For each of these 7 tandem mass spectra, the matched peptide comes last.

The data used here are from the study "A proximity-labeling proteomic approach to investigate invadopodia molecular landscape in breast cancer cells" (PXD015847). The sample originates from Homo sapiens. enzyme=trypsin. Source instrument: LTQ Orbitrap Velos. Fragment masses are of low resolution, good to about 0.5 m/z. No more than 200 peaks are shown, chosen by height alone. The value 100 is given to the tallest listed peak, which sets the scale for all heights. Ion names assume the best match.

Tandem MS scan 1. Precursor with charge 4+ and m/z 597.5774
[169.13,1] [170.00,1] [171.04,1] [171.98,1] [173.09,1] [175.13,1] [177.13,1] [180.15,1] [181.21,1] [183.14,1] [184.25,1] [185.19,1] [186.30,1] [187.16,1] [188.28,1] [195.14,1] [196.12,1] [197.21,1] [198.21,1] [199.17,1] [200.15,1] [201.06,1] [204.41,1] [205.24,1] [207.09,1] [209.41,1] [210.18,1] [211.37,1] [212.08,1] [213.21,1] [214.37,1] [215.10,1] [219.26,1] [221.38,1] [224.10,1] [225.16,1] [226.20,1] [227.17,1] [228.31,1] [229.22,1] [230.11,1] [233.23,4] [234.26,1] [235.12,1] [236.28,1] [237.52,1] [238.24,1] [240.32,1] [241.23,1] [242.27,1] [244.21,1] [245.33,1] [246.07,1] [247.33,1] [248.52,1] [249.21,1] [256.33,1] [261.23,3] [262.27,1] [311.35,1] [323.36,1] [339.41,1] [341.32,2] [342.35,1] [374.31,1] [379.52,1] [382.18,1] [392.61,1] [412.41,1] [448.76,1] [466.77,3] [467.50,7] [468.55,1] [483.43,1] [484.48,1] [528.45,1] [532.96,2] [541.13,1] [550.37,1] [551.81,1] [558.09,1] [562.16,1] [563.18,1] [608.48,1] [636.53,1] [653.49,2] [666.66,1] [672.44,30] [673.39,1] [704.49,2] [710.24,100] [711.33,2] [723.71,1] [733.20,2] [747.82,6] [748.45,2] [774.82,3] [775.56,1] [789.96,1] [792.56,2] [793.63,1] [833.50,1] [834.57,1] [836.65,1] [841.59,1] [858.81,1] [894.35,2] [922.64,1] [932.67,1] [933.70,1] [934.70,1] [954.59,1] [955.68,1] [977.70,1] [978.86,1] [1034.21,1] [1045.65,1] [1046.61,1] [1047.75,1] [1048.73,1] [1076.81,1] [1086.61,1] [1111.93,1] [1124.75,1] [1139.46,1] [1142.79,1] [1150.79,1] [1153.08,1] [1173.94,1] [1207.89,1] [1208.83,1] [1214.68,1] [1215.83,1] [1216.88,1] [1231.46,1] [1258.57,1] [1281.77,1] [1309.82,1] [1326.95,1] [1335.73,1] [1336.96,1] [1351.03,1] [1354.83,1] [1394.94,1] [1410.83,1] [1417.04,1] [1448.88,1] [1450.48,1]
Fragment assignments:
- a2, 233.23
- b2, 261.23
- y3, 341.32
- y19+++, 672.44
- y14++, 733.20
ID: FLIGNQHIYQPVGKPDPAAPPK, 90%
Monoisotopic mass: 2386.2798 Da; Intensity explained: 20%; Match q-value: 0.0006

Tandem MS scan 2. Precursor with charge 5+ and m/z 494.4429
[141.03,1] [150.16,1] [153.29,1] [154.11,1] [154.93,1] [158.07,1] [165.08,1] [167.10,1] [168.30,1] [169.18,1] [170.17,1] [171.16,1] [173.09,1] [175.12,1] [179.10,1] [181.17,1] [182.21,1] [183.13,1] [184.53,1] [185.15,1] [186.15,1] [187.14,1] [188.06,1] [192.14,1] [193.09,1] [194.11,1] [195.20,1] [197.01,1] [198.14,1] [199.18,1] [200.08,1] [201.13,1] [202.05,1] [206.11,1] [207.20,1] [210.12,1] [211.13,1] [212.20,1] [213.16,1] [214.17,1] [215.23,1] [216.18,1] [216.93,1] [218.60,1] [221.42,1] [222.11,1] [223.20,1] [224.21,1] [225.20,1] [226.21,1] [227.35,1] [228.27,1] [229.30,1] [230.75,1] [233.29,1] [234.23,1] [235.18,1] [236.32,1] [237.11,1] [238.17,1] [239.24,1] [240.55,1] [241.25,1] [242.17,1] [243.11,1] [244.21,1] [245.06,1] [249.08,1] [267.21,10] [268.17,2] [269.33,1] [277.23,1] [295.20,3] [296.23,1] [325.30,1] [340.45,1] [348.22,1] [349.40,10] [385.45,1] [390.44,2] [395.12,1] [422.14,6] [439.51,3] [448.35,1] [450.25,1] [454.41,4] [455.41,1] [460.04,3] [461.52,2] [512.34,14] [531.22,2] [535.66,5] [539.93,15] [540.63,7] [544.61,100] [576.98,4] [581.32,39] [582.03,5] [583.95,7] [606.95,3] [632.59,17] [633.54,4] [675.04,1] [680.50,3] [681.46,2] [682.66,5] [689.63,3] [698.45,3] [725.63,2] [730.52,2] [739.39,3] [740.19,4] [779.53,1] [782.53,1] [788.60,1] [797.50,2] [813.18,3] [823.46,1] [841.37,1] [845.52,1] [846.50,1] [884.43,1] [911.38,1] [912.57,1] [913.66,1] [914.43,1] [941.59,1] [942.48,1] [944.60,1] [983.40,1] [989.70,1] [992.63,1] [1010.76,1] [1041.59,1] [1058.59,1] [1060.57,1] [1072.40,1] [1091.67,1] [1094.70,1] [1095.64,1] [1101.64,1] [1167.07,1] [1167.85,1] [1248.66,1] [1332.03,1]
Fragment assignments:
- a2, 267.21
- b2, 295.20
- y6++, 349.40
- y11+++, 422.14
- b7++, 439.51
- y10++, 583.95
- y16+++, 606.95
- y11++, 632.59
- y18+++, 682.66
- y12++, 689.63
ID: FFEARPEDVNPPKEDYGSSKR, 98%
Monoisotopic mass: 2467.1768 Da; Intensity explained: 20%; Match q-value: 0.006

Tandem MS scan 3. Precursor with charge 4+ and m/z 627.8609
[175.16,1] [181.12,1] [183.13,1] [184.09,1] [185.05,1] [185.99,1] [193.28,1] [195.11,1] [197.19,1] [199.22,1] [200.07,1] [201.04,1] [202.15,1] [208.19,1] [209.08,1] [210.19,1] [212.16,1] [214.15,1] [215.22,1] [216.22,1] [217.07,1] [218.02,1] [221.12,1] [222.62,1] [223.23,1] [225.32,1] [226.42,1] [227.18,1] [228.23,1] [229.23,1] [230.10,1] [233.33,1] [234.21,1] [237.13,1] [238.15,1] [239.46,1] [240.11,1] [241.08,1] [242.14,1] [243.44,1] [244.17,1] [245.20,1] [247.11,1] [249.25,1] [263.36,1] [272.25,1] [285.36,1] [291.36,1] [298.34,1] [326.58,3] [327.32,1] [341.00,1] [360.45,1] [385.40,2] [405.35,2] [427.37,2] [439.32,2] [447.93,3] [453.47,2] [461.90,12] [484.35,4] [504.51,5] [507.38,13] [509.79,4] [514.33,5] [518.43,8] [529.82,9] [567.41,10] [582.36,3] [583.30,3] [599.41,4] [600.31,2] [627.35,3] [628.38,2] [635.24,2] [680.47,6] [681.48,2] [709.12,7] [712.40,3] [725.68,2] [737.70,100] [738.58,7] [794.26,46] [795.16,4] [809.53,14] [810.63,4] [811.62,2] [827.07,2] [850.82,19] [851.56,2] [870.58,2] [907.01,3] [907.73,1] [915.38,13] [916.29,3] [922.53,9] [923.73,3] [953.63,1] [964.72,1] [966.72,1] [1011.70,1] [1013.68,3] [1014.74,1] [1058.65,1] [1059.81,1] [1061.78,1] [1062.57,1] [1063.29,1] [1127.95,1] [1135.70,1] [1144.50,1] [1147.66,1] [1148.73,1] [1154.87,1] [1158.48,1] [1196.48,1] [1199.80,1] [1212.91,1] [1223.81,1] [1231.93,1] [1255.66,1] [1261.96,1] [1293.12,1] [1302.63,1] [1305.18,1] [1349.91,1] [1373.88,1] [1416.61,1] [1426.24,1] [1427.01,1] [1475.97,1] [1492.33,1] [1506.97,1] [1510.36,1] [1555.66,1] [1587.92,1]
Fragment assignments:
- b8++, 405.35
- b9++, 461.90
- b10++, 518.43
- y9++ or y14+++, 529.82
- y15+++, 567.41
- b7, 680.47
- b7 isotope, 681.48
- y12++, 709.12
- y13++, 737.70
- y14++ or y22+++, 794.26
- b8, 809.53
- b8 isotope, 810.63
- y15++, 850.82
- y16++, 915.38
- b9, 922.53
- b9 isotope, 923.73
ID: KNLAGPVEIIGNIMEISNLLNKK, 90%
Monoisotopic mass: 2507.4145 Da; Intensity explained: 68%; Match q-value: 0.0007

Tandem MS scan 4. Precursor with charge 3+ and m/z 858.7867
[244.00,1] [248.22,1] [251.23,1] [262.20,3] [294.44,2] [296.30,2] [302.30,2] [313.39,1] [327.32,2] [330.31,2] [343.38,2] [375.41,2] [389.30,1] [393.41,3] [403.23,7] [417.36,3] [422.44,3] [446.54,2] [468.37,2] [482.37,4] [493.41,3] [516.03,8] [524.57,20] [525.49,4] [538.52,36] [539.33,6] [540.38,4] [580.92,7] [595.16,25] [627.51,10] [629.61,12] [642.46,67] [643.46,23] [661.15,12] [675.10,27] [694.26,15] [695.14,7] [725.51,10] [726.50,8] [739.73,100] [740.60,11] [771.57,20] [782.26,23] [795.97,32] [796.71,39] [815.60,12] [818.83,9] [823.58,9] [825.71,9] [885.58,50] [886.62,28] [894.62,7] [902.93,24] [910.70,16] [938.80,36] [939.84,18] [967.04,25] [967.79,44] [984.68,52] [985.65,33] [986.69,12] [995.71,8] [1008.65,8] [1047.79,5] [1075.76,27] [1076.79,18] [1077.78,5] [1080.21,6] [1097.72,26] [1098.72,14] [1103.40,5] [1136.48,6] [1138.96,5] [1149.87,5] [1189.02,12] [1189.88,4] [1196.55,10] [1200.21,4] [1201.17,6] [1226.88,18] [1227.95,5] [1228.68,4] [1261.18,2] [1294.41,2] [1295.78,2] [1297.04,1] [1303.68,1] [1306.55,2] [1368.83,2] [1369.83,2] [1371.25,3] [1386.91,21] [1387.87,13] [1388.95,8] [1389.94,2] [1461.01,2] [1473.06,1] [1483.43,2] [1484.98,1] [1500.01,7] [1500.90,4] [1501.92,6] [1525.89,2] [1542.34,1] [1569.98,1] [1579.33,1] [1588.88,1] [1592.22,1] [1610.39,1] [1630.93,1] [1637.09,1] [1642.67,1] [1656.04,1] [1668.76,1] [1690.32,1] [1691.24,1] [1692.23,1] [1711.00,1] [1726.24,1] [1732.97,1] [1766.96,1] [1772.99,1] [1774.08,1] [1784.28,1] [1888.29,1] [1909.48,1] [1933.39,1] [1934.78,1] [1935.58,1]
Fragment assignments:
- y3, 417.36
- b10++, 538.52
- b11++, 595.16
- b6, 627.51
- y5, 642.46
- y5 isotope, 643.46
- b12++, 675.10
- y11++, 694.26
- b13++, 739.73
- y6, 771.57
- b14++, 795.97
- y13++, 818.83
- b8, 825.71
- y7, 885.58
- y7 isotope, 886.62
- b16++, 902.93
- a9, 910.70
- b9, 938.80
- b9 isotope, 939.84
- b17++, 967.04
- y8, 984.68
- y8 isotope, 985.65
- a10, 1047.79
- b10, 1075.76
- b10 isotope, 1076.79
- y9, 1097.72
- y9 isotope, 1098.72
- y18++, 1103.40
- b20++, 1136.48
- y19++, 1138.96
- y10, 1226.88
- y10 isotope, 1227.95
- y11, 1386.91
- y11 isotope, 1387.87
- y12, 1500.01
- y12 isotope, 1500.90
ID: IANATRPTIHLC(cam)EIVNEPQLER, 99%
Monoisotopic mass: 2573.3384 Da; Intensity explained: 66%; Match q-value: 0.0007

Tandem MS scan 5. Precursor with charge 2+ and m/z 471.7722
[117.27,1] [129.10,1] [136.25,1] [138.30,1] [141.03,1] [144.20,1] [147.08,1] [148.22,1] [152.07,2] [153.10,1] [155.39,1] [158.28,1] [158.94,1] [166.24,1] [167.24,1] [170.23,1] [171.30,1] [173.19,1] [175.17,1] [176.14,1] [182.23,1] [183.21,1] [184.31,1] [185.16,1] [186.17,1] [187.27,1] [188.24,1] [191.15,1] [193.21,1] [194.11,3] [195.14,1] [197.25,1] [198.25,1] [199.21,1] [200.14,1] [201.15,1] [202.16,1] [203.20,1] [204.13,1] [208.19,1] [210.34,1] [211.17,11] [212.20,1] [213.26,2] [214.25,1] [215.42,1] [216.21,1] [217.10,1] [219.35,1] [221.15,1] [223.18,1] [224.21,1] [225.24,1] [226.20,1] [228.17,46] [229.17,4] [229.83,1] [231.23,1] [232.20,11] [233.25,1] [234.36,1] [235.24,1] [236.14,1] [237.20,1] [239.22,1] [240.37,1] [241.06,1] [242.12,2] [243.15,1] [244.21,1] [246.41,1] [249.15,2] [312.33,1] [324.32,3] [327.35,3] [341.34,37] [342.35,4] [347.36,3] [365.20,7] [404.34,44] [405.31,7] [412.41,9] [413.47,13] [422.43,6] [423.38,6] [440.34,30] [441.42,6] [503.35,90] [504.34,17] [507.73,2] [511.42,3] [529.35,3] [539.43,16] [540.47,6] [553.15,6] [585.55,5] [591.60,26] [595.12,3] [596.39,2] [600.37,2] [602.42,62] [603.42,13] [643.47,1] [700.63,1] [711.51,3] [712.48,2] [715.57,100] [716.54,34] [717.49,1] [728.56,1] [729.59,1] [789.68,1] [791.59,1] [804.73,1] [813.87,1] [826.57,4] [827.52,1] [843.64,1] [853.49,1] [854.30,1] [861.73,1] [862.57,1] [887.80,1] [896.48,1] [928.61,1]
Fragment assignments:
- b2-NH3, 211.17
- b2, 228.17
- y2, 232.20
- b3-NH3, 324.32
- b3, 341.34
- y3, 347.36
- y4, 404.34
- y4 isotope, 405.31
- a4, 412.41
- y8-H2O++, 413.47
- b4, 440.34
- b4 isotope, 441.42
- y5, 503.35
- y5 isotope, 504.34
- a5, 511.42
- b5, 539.43
- b5 isotope, 540.47
- b6, 596.39
- y6, 602.42
- y6 isotope, 603.42
- b7, 711.51
- b7 isotope, 712.48
- y7, 715.57
- y7 isotope, 716.54
- y8-NH3, 826.57
- y8-NH3 isotope, 827.52
ID: VQLVVGDGR, 99%
Monoisotopic mass: 941.5294 Da; Intensity explained: 84%; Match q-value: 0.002

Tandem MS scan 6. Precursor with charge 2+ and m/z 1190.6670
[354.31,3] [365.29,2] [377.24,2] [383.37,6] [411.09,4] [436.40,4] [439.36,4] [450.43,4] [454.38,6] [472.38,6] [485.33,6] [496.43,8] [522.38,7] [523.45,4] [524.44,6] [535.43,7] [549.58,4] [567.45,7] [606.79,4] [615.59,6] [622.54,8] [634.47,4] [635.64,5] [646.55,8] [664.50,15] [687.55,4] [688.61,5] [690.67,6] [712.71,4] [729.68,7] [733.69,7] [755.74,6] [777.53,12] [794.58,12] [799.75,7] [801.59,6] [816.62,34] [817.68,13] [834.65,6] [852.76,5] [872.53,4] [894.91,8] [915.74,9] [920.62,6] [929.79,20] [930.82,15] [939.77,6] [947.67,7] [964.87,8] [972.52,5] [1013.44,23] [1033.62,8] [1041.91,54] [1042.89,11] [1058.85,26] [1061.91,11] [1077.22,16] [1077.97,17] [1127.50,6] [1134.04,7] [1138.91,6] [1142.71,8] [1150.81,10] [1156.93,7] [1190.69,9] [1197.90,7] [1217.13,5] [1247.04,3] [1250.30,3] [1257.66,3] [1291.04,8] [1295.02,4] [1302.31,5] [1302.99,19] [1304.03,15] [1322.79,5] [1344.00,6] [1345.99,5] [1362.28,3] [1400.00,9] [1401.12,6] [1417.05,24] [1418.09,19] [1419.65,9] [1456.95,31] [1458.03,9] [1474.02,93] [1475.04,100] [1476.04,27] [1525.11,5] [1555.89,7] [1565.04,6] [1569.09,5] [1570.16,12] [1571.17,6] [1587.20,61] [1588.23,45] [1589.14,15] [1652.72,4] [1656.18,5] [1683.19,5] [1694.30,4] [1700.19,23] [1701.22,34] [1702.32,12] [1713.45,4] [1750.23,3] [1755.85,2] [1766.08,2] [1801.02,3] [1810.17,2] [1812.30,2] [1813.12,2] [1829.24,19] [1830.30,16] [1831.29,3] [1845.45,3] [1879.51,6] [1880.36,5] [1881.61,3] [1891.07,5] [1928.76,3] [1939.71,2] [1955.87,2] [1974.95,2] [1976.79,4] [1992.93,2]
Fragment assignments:
- b5-NH3, 436.40
- a6, 524.44
- b6-NH3, 535.43
- y5, 615.59
- b7-NH3, 664.50
- y6-NH3, 712.71
- y6, 729.68
- b8-NH3, 777.53
- b8, 794.58
- y7-NH3, 799.75
- y7, 816.62
- y7 isotope, 817.68
- y8, 929.79
- y8 isotope, 930.82
- b10-NH3, 947.67
- b10 or y17++, 964.87
- y18++, 1013.44
- y19++, 1041.91
- y9, 1058.85
- y20++, 1077.22
- y11, 1302.99
- y11 isotope, 1304.03
- y12-NH3, 1400.00
- y12-NH3 isotope, 1401.12
- y12, 1417.05
- y12 isotope, 1418.09
- y13-NH3, 1456.95
- y13-NH3 isotope, 1458.03
- y13, 1474.02
- y13 isotope, 1475.04
- b15, 1565.04
- y14-H2O, 1569.09
- y14-NH3, 1570.16
- y14-NH3 isotope, 1571.17
- y14, 1587.20
- y14 isotope, 1588.23
- y15-NH3, 1683.19
- y15, 1700.19
- b17, 1766.08
- y16, 1829.24
- y16 isotope, 1830.30
ID: NLAGPVEIIGNIMEISNLLNKK, 99%
Monoisotopic mass: 2379.3196 Da; Intensity explained: 61%; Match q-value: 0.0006

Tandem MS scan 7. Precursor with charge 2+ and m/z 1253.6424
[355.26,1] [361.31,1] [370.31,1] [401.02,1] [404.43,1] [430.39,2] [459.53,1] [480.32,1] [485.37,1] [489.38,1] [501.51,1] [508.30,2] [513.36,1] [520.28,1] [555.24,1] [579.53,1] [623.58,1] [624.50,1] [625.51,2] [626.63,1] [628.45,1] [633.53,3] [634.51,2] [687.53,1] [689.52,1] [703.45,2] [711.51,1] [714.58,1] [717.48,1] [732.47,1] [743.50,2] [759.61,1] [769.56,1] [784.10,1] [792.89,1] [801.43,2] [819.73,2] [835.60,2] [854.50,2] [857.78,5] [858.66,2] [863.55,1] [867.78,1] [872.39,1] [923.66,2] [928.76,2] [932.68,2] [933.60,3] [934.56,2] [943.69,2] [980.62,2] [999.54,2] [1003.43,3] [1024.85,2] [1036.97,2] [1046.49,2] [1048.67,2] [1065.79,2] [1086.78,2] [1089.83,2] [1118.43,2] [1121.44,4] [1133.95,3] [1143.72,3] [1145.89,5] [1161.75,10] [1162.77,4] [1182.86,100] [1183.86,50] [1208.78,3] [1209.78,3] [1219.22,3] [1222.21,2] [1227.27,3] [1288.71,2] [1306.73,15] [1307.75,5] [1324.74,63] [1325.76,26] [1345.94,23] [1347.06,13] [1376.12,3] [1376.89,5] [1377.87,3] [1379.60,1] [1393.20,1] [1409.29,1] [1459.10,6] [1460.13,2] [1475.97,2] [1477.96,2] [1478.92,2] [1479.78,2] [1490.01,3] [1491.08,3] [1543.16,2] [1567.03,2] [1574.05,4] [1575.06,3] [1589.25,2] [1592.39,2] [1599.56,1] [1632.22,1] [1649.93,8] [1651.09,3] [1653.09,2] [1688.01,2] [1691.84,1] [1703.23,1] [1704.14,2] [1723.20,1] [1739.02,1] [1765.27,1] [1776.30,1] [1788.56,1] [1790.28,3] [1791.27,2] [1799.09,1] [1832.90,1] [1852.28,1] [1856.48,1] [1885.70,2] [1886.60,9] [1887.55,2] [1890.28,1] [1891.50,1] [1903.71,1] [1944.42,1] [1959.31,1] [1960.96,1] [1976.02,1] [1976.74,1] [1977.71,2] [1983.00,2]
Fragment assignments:
- y8, 857.78
- y8 isotope, 858.66
- b9, 933.60
- b9 isotope, 934.56
- b11, 1161.75
- b11 isotope, 1162.77
- y11, 1182.86
- y11 isotope, 1183.86
- b12-H2O, 1306.73
- b12, 1324.74
- b12 isotope, 1325.76
- y12, 1345.94
- y12 isotope, 1347.06
- y13, 1459.10
- y13 isotope, 1460.13
- y14, 1574.05
- y14 isotope, 1575.06
- b15, 1649.93
- b15 isotope, 1651.09
ID: DSAAVC(cam)LSEDLYPDINVITGILK, 90%
Monoisotopic mass: 2505.2673 Da; Intensity explained: 63%; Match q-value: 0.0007